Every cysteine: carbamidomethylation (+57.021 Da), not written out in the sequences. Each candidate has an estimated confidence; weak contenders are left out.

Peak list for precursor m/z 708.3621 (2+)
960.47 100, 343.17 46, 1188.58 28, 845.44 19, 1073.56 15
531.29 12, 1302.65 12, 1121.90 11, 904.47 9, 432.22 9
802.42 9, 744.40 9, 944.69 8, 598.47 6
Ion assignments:
432.22: y3 +QER
531.29: y4 +V
744.40: y6 +NV
845.44: y7 +T
960.47: y8 +D
1073.56: y9 +I
1188.58: y10 +D
1302.65: y11 +N
343.17: b3 +LND
Call: LNDIDTNVVQER (very strong)
Modified residues: none
Chemical formula: C58H98N18O23
Theoretical neutral mass: 1414.7052 Da
Explained intensity: 85%
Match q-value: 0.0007
Precursor neutral mass: 1414.710 Da

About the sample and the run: Biological source: Arabidopsis thaliana. Recorded for this sample: strain: Col-0; time: 2.5 weeks growth; medium: soil, 16 hour photoperiod. For digestion, trypsin was used. The peptides were measured on Q Exactive.